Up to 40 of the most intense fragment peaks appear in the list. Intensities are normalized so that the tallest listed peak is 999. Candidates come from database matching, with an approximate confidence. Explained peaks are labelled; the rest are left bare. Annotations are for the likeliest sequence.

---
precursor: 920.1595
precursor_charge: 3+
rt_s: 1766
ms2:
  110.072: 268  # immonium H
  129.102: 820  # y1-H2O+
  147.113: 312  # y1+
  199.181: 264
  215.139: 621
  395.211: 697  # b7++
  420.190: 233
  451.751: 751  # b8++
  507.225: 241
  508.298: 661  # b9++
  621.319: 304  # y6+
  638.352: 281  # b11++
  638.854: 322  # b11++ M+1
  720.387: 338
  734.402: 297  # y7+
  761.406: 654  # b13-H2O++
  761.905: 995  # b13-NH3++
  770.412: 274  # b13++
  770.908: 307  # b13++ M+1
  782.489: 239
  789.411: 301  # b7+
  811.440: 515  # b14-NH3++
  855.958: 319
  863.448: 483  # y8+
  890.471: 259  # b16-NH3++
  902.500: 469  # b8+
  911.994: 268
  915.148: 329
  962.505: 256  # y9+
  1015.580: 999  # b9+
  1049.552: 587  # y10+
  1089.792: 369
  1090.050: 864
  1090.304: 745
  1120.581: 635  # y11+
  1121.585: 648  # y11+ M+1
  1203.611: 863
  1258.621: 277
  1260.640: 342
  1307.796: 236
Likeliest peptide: RVGPNQHILPYYTVASVELGNTTTK - 99%
Modified residues: none
Calculated monoisotopic mass: 2757.4450 Da
Intensity explained: 65%
Taxon: Methanococcus maripaludis

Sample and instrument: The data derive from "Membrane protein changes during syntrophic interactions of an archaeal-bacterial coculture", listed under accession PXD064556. Organisms in this study: Nitratidesulfovibrio vulgaris str. Hildenborough and Methanococcus maripaludis S2. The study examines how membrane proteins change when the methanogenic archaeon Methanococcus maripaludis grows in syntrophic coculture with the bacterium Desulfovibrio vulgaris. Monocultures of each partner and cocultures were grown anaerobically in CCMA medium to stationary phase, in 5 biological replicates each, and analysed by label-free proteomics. The sample: treatment: monoculture; material: whole cells; medium: CCMA medium, anaerobic, 37 °C; time: stationary phase. The protein sample was treated with trypsin for digestion. The instrument was Orbitrap Exploris 480, and the fragmentation method was HCD.